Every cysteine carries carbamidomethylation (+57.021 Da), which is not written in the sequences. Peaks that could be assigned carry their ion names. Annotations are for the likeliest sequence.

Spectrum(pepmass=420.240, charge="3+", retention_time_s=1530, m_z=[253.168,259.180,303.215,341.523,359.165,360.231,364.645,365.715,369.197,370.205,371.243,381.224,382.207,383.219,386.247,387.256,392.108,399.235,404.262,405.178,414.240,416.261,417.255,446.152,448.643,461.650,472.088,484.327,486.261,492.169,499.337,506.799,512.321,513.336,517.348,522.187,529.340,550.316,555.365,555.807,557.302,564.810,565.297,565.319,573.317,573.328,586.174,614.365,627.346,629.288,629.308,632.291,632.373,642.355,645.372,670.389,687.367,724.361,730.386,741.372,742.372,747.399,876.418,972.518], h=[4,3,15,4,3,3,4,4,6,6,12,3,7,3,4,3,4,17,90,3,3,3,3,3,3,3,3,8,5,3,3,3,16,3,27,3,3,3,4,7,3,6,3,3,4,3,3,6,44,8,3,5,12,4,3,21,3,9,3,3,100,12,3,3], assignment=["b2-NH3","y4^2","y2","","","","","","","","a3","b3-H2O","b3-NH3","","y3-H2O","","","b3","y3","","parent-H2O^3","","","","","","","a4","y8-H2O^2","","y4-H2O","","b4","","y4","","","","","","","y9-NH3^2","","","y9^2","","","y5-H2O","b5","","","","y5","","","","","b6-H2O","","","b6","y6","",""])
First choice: IRELDDLTKR
Estimated probability: 99%
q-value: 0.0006 | Observed mass: 1257.698 Da | Order taken from the database: R2-E3, K9-R10

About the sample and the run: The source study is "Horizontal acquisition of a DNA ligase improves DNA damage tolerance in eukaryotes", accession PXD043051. The sample is from Adineta vaga. Conditions of this sample: material: whole animal soluble protein extract. Proteins were digested with trypsin. Which instrument? timsTOF Pro.